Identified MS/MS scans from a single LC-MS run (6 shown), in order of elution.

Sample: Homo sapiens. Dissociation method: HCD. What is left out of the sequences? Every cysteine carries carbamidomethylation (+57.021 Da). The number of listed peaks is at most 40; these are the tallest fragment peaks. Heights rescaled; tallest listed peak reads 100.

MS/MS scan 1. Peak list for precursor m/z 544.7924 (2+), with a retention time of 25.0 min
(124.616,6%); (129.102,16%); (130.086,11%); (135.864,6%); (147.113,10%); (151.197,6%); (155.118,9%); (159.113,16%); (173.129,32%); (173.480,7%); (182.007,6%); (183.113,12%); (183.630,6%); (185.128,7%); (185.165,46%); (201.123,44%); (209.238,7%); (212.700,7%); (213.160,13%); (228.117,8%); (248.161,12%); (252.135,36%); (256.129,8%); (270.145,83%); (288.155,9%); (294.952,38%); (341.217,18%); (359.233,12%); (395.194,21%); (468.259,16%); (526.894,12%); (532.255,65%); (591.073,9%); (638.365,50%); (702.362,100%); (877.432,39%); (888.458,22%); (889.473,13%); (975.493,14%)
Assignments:
147.113	y1 +K
248.161	y2 +T
395.194	y3 +M(+15.99)
532.255	y4 +H
702.362	y6 +GL
888.458	y8 +SV
975.493	y9 +S
201.123	b2 +LS
288.155	b3 +S
129.102	y1-H2O
130.086	y1-NH3
468.259	y4-CH4SO
638.365	y6-CH4SO
183.113	b2-H2O
270.145	b3-H2O
173.129	a2
Hits:
* LSSVGLHM(+15.99)TK | 99%
Molecular formula: C46H81N13O15S
Protein match: Spliceosome associated factor 3, U4/U6 recycling protein (SART3, Q15020)

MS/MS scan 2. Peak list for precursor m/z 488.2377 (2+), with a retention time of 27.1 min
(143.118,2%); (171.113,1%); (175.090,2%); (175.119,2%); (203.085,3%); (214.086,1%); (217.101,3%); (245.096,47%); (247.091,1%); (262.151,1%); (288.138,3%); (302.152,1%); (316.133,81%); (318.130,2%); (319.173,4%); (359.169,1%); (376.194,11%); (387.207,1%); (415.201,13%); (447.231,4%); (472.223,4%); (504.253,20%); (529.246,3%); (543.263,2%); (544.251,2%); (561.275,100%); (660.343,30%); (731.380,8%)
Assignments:
175.119	y1 +R
262.151	y2 +S
319.173	y3 +G
376.194	y4 +G
447.231	y5 +A
504.253	y6 +G
561.275	y7 +G
660.343	y8 +V
731.380	y9 +A
245.096	b2 +(+42.01)-AM
316.133	b3 +A
415.201	b4 +V
472.223	b5 +G
529.246	b6 +G
359.169	y4-NH3
543.263	y7-H2O
544.251	y7-NH3
217.101	a2
288.138	a3
387.207	a4
143.118	internal-AV-CO
171.113	internal-AV
175.090	internal-MA-CO
203.085	internal-MA
302.152	internal-MAV
Hits:
* (+42.01)-AMAVGGAGGSR | 99%
Molecular formula: C38H66N14O14S
Protein match: Protein arginine N-methyltransferase 5 (PRMT5, O14744)

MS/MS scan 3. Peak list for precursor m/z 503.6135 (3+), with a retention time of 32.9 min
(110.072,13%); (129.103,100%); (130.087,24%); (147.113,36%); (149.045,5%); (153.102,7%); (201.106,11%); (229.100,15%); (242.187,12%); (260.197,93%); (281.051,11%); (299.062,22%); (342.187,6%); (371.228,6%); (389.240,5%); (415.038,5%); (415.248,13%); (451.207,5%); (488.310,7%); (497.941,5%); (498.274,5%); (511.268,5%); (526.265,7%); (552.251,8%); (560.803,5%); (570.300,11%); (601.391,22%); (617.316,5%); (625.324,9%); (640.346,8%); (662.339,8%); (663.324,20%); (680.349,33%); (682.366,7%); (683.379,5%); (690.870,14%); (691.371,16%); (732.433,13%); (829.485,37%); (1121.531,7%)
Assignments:
147.113	y1 +K
260.197	y2 +L
389.240	y3 +E
488.310	y4 +V
601.391	y5 +L
732.433	y6 +M
829.485	y7 +P
415.248	y7++
640.346	y11++
690.870	y12++ +T
680.349	b6
511.268	b9++ +PML
560.803	b10++ +V
625.324	b11++ +E
129.103	y1-H2O
130.087	y1-NH3
242.187	y2-H2O
371.228	y3-H2O
526.265	b5-NH3
662.339	b6-H2O
663.324	b6-NH3
497.941	precursor-NH3+++
201.106	internal-PM-CO
229.100	internal-PM
342.187	internal-PML
451.207	internal-AQNH
570.300	internal-PMLVE
683.379	internal-PMLVEL
110.072	imm. H
498.274	precursor-NH3+++ M+1
691.371	y12++ M+1
Hits:
* KTAQNHPMLVELK | 99%
Molecular formula: C66H113N19O19S
Protein match: U6 snRNA-associated Sm-like protein LSm4 (LSM4, Q9Y4Z0)

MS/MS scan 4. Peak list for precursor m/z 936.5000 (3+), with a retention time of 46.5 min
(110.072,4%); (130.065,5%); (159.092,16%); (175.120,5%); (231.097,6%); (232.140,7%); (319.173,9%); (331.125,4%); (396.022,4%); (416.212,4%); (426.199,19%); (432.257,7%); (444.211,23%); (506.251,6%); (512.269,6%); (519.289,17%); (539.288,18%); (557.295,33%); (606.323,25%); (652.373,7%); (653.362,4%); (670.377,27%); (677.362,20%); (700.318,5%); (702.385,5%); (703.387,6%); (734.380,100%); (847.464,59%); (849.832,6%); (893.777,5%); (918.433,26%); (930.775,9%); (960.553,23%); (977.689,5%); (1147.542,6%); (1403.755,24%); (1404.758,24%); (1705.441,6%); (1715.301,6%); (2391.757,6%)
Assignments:
175.120	y1 +R
232.140	y2 +G
319.173	y3 +S
432.257	y4 +L
519.289	y5 +S
606.323	y6 +S
677.362	y7 +A
734.380	y8 +G
847.464	y9 +L
960.553	y10 +L
1403.755	y15
702.385	y15++
331.125	internal-SDGA
1404.758	y15 M+1
Hits:
* MERQLEAARYRSDGALLLGASSLSGR | 90%
Molecular formula: C117H199N39O39S
Protein match: Methylosome protein WDR77 (WDR77, Q9BQA1)

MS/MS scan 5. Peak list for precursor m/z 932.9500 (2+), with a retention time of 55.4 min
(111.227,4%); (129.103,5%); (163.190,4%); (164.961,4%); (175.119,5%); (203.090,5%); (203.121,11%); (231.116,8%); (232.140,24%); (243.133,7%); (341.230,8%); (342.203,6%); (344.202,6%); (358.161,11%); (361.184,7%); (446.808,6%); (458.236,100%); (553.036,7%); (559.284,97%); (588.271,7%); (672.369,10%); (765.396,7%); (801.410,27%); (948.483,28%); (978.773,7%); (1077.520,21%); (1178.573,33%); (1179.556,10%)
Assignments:
175.119	y1 +R
232.140	y2 +G
361.184	y3 +E
458.236	y4 +P
559.284	y5 +T
672.369	y6 +I
801.410	y7 +E
948.483	y8 +F
1077.520	y9 +E
1178.573	y10 +T
231.116	b2 +MV
344.202	b3 +L
588.271	b5 +ED
203.121	a2
243.133	internal-LE
342.203	internal-VLE
358.161	internal-LED
Hits:
* MVLEDVTEFEITPEGR | 99%
Molecular formula: C81H129N19O29S
Protein match: U6 snRNA-associated Sm-like protein LSm5 (LSM5, Q9Y4Y9)

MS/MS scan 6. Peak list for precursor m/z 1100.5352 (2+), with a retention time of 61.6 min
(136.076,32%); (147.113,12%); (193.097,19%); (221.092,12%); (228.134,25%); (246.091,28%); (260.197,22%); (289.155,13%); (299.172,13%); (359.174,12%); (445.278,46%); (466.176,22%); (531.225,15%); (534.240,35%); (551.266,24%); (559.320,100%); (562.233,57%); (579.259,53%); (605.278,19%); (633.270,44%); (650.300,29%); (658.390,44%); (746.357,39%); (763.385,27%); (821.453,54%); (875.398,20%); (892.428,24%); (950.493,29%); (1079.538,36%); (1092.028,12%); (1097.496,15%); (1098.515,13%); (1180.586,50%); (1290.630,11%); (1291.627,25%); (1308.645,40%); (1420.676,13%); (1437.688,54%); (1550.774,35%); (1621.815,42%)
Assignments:
147.113	y1 +K
260.197	y2 +L
445.278	y4 +GQ
559.320	y5 +N
658.390	y6 +V
821.453	y7 +Y
950.493	y8 +E
1079.538	y9 +E
1180.586	y10 +T
1308.645	y11 +Q
1437.688	y12 +E
1550.774	y13 +L
1621.815	y14 +A
221.092	b2 +GY
466.176	b4 +MN
579.259	b5 +I
650.300	b6 +A
763.385	b7 +L
892.428	b8 +E
1290.630	y11-H2O
1291.627	y11-NH3
562.233	b5-NH3
633.270	b6-NH3
746.357	b7-NH3
875.398	b8-NH3
193.097	a2
551.266	a5
1092.028	precursor-NH3++
228.134	internal-NI
246.091	internal-MN
299.172	internal-NIA
359.174	internal-MNI
136.076	imm. Y
Hits:
* GYMNIALEQTEEYVNGQLK | 99%
Molecular formula: C96H150N24O33S
Protein match: U6 snRNA-associated Sm-like protein LSm6 (LSM6, P62312)